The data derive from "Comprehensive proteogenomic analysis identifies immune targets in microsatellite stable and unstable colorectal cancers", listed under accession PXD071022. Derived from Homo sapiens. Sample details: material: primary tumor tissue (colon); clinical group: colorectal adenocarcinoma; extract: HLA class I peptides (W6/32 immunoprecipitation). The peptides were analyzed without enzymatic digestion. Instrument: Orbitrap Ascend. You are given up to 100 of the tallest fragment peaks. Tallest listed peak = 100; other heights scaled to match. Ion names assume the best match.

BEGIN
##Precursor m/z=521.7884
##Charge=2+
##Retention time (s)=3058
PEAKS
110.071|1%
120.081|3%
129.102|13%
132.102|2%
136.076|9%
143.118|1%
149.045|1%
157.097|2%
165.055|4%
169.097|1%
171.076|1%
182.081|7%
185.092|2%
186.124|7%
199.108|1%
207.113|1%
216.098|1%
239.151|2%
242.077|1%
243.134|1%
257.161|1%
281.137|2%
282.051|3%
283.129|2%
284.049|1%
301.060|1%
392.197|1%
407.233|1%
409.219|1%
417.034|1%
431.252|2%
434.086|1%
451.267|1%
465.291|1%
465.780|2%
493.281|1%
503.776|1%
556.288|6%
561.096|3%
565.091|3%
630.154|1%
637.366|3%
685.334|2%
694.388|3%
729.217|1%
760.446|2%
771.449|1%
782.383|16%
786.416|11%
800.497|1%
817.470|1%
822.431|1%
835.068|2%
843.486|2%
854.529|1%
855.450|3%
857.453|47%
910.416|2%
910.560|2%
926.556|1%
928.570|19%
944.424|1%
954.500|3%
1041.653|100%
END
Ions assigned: 857.45 y7; 786.42 y6; 136.08 immonium Y; 186.12 b2; 182.08 y1; 120.08 immonium F; 283.13 y2; 760.45 b7; 431.25 b8 2+; 239.15 b3-H2O; 843.49 b8-H2O; 169.10 b2-NH3; 257.16 b3; 493.28 y8 2+
Proposed peptides:
1) GKAFRLSTY (confidence 0.99)
Mods: none | Calculated mass: 1041.5607 Da | Share of listed intensity explained: 30% | Species: Homo sapiens | Precursor neutral mass: 1041.562 Da
Probably mixed in: GSDPEFARY (2+), giving 409.22 y3; 556.29 y4; 685.33 y5; 782.38 y6